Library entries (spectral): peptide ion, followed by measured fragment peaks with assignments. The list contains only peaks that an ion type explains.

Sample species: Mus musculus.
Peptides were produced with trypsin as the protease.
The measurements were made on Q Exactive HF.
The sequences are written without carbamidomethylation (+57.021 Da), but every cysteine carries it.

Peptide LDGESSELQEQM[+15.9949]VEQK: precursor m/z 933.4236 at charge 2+
275.170   55% = y2
286.138   33% = b3
386.201   24% = y3-H2O
404.213   54% = y3
650.315   25% = y5
778.375   43% = y6
907.418   66% = y7
1018.445   23% = y8-NH3
1035.474   97% = y8
1148.562   100% = y9
1259.587   21% = y10-H2O
1260.595   29% = y10-H2O 13C
1277.590   28% = y10
1364.629   58% = y11
1451.660   56% = y12
Confidence: secure, 99%

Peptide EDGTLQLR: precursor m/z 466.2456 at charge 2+
101.071   18% = imm Q
102.055   35% = a1
175.119   66% = y1
227.066   35% = b2-H2O
288.202   82% = y2
385.134   30% = b4-H2O
399.233   22% = y3-NH3
416.260   100% = y3
529.345   92% = y4
687.414   51% = y6
Confidence: secure, 99%